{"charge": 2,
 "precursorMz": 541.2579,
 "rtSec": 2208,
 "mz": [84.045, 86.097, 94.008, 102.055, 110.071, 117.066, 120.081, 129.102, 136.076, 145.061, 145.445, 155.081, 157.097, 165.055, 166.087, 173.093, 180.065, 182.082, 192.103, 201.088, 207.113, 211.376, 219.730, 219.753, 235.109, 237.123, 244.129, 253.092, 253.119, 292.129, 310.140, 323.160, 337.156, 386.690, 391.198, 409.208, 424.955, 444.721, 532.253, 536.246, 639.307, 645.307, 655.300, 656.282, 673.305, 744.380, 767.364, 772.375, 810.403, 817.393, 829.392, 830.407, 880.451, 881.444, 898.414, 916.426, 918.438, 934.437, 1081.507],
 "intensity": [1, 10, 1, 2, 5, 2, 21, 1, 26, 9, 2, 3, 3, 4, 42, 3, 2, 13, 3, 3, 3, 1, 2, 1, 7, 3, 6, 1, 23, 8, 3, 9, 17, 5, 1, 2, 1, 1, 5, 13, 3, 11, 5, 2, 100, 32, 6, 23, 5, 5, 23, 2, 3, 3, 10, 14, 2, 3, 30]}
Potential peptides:
* YTRDHVGSF (99%)
Mods: none; Molecular formula: C48H68N14O15; Theoretical neutral mass: 1080.4989 Da; Mass error: +2.2 ppm; Intensity explained: 84%; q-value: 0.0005; Protein match: Mitochondrial potassium channel ATP-binding subunit (ABCB8, Q9NUT2); Position in protein: 179-187; Organism: Homo sapiens; Measured neutral mass: 1080.501 Da; Residues whose order the peaks leave open: R3-D4
Labelled peaks: 110.071 immonium H, 117.066 GS-CO internal, 120.081 immonium F, 129.102 VG-CO internal, 136.076 immonium Y, 145.061 GS internal, 157.097 VG internal, 166.087 y1, 235.109 y2-H2O, 237.123 a2, 244.129 VGS internal, 253.092 DH internal, 253.119 y2, 292.129 y3-H2O, 310.140 y3, 337.156 b5++, 386.690 b6++, 391.198 y4-H2O, 409.208 y4, 532.253 precursor-H2O++, 536.246 b4, 645.307 a5, 655.300 b5-H2O, 656.282 b5-NH3, 673.305 b5, 744.380 a6, 772.375 b6, 817.393 y7, 829.392 b7, 898.414 b8-H2O, 916.426 b8, 918.438 y8, 1081.507 precursor

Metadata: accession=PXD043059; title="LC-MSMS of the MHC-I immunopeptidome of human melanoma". Organism of origin: Homo sapiens. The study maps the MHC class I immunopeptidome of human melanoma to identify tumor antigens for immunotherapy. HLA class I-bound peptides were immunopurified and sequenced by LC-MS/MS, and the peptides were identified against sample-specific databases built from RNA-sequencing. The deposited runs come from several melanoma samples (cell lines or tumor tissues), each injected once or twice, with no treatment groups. Recorded for this sample: extract: MHC class I immunoprecipitated peptides. Was there a digestion step? No, the peptides were measured without protease treatment. The experiment used orbitrap as its mass spectrometer.